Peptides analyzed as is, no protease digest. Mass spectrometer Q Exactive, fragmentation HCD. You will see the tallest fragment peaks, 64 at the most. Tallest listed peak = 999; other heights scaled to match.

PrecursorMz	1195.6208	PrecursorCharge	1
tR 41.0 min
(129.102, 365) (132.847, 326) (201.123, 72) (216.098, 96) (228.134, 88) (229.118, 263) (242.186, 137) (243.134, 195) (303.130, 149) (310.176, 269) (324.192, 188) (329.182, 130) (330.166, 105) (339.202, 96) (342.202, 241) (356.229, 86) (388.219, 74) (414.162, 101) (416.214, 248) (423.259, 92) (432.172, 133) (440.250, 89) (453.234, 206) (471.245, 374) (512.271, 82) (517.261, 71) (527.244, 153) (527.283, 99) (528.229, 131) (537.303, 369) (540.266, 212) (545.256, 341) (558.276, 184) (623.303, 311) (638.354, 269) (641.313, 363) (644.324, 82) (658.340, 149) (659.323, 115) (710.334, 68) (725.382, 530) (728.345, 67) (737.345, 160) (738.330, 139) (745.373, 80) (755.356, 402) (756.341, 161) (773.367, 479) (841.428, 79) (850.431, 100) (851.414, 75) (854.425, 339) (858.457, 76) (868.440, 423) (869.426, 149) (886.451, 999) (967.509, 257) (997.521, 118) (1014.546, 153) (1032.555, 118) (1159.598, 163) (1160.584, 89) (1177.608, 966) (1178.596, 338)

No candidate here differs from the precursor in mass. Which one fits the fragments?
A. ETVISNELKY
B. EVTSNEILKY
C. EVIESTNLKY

Select C (EVIESTNLKY).

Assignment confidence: very high, 99%
Labelled peaks: 310.176 y2 | 423.259 y3 | 537.303 y4 | 638.354 y5 | 725.382 y6 | 854.425 y7 | 967.509 y8 | 229.118 b2 | 342.202 b3 | 471.245 b4 | 558.276 b5 | 659.323 b6 | 773.367 b7 | 886.451 b8 | 1014.546 b9 | 540.266 b5-H2O | 641.313 b6-H2O | 755.356 b7-H2O | 756.341 b7-NH3 | 868.440 b8-H2O | 869.426 b8-NH3 | 997.521 b9-NH3 | 201.123 a2 | 745.373 a7 | 858.457 a8 | 1177.608 parent-H2O | 1178.596 parent-NH3 | 216.098 int(TN) | 228.134 int(NL) | 242.186 int(LK) | 243.134 int(IE) | 303.130 int(STN) | 329.182 int(TNL) | 330.166 int(IES) | 356.229 int(NLK) | 416.214 int(STNL) | 432.172 int(ESTN)